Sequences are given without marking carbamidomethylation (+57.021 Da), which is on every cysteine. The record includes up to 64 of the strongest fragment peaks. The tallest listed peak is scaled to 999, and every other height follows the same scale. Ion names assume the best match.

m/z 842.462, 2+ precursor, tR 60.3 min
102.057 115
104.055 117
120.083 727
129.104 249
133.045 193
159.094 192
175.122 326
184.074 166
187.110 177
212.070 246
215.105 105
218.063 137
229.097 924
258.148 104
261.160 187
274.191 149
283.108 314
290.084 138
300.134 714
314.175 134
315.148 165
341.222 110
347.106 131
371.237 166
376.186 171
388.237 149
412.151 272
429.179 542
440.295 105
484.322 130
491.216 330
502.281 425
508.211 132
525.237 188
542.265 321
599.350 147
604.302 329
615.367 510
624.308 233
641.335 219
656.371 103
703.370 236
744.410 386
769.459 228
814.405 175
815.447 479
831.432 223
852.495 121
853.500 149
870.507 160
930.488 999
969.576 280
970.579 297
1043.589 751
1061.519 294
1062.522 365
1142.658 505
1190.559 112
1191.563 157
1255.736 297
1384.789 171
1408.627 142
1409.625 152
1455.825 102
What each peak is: y2 +NK 261.160, y3 +D 376.186, y4 +D 491.216, y5 +L 604.302, y6 +V 703.370, y7 +Q 831.432, y9 +IV 1043.589, y10 +V 1142.658, y11 +L 1255.736, y12 +E 1384.789, y13 +A 1455.825, b2 +NN 229.097, b3 +A 300.134, b4 +E 429.179, b5 +L 542.265, b6 +V 641.335, y1-18 129.104, y7-17 814.405, b2-17 212.070, b3-17 283.108, b4-17 412.151, b5-17 525.237, b6-17 624.308, internal AEL 314.175, internal IVQ 341.222, internal VIVQ 440.295, E immonium 102.057
Proposed sequence: NNAELVIVQVLDDNK, 99%
Modified residues: none; Elemental formula: C72H122N20O26; Backbone bonds with an ion: 11 of 14; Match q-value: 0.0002; Precursor neutral mass: 1682.909 Da
Another precursor seems to contribute: KEIIDGITVFGCEMDAELNNVR/3 at m/z 841.76, with y1 175.122, b2 258.148, y2 274.191, b3 371.237, y3 388.237, b4 484.322, y4 502.281, b5 599.350, y5 615.367, b6 656.371, y6 744.410, b7 769.459, y7 815.447, b8 870.507, b9 969.576, y9 1061.519, y10 1190.559

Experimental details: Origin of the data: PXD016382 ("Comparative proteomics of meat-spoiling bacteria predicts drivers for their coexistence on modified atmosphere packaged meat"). The proteins were cleaved with trypsin. Fragmentation by HCD; spectra measured on Q Exactive HF-X.